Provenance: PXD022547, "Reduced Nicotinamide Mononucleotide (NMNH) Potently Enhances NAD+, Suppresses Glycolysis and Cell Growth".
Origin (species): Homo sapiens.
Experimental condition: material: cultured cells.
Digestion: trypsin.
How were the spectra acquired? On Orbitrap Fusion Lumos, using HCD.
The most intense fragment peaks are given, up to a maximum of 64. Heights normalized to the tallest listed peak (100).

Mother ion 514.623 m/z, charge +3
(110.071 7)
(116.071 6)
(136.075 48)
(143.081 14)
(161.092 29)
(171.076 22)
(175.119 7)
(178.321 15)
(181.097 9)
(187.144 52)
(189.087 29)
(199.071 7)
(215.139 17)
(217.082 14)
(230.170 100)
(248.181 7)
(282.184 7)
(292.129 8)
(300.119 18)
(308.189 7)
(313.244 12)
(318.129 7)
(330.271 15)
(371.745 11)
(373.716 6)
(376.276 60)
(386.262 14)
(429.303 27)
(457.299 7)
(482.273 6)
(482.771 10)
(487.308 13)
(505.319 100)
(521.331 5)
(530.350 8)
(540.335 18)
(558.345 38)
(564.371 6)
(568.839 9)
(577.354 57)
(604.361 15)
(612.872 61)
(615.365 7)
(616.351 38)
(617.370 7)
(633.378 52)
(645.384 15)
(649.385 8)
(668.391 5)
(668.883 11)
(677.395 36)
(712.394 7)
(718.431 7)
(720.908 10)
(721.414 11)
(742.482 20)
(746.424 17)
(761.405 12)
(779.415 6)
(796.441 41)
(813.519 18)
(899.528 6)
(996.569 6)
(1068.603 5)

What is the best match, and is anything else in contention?
TSEAK[+229.1629]YQEK[+229.1629]
Certainty: very high, 99%
Lower-ranked matches: none in contention

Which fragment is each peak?
  136.075 imm. Y
  161.092 a2+
  171.076 b2-H2O+
  189.087 b2+
  199.071 int. SE-H2O
  217.082 int. SE
  230.170 cleaved tag
  292.129 int. YQ
  300.119 b3-H2O+
  308.189 y3-H2O++
  318.129 b3+
  373.716 b5++
  376.276 y1+
  429.303 int. AK[+229.1629]
  487.308 y2-H2O+
  505.319 y2+
  521.331 int. K[+229.1629]Y
  540.335 int. EAK[+229.1629]-H2O
  558.345 int. EAK[+229.1629]
  568.839 y5-NH3++
  577.354 y5++
  604.361 y6-NH3++
  612.872 y6++
  615.365 y3-H2O+
  616.351 y3-NH3+
  633.378 y3+
  649.385 int. K[+229.1629]YQ
  668.391 y7-H2O++
  668.883 y7-NH3++
  677.395 y7++
  712.394 y8-NH3++
  718.431 a5+
  720.908 y8++
  721.414 int. EAK[+229.1629]Y
  746.424 b5+
  779.415 y4-NH3+
  796.441 y4+

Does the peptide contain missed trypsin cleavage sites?
Yes; the enzyme missed 1, after K5.

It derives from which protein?
Mitochondrial disaggregase (CLPB, Q9H078), residues 317 to 325.

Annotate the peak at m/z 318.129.
At m/z 318.129 the ion is b3+, which denotes the first 3 residues (TSE), charge 1+.

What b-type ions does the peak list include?
b2, b3 and b5.